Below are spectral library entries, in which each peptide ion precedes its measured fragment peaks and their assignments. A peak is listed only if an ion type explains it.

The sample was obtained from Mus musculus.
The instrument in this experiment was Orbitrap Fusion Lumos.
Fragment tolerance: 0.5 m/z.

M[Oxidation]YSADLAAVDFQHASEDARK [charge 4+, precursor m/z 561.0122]
```text
129.08	4723 = y1-18
136.13	3436 = immonium Y
147.06	2779 = y1
283.08	3919 = a2
311.17	4920 = b2
374.20	9999 = y3
398.08	2847 = b3
457.34	7198 = y8^2+
584.15	7032 = b5
595.01	4818 = y10^2+
652.35	7843 = y11^2+
697.33	3820 = b6
702.03	5058 = y12^2+
705.25	8249 = y6
706.27	3350 = y6 M+1
737.53	3323 = y13^2+
776.32	7905 = y7
777.37	2951 = y7 M+1
913.36	6240 = y8
```
Reliability: 0.99

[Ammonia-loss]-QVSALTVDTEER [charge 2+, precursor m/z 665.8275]
```text
157.13	1178 = y1-18
175.12	3432 = y1
183.19	1938 = a2
211.13	1166 = b2
270.15	916 = a3
280.15	3281 = b3-18
286.20	742 = y2-18
298.21	5102 = b3
304.22	3139 = y2
341.22	2057 = a4
351.14	6171 = b4-18
369.22	5136 = b4
433.13	925 = y3
472.98	772 = y8-18^2+
534.28	5649 = y4
535.26	1327 = y4 M+1
565.40	1248 = b6-18
583.27	958 = b6
649.36	5034 = y5
650.27	1357 = y5 M+1
748.32	4572 = y6
749.36	1914 = y6 M+1
849.42	9999 = y7
850.34	2486 = y7 M+1
944.49	828 = y8-18
962.50	2178 = y8
963.47	1005 = y8 M+1
```
Reliability: 0.99